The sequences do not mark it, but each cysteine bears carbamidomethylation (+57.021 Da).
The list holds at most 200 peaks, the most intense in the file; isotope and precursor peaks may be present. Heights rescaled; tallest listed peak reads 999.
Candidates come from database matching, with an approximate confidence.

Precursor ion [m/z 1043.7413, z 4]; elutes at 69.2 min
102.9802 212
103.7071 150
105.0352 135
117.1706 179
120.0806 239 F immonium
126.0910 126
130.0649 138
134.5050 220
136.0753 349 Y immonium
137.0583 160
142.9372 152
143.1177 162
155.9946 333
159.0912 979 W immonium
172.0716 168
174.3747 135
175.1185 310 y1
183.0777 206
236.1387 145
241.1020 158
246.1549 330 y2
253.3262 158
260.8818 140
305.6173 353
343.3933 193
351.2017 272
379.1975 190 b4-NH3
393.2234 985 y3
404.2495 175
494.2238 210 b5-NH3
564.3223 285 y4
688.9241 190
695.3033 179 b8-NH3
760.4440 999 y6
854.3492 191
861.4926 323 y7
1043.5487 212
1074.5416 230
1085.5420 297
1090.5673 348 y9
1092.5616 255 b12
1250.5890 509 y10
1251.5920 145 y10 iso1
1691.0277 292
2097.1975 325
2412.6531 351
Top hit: QPAVDGGSPILGYFIDKCEVGTDTWSQCNDTPVK[+43.0058]FAR
Assignment confidence: 40%
Observed mass: 4170.936 Da

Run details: Sampled organism(s): Mus musculus. Experimental condition: genotype: PABPN1 knockdown (shRNA); extract: acetyl-lysine peptide enrichment. Enzyme: trypsin. The data come from Q Exactive.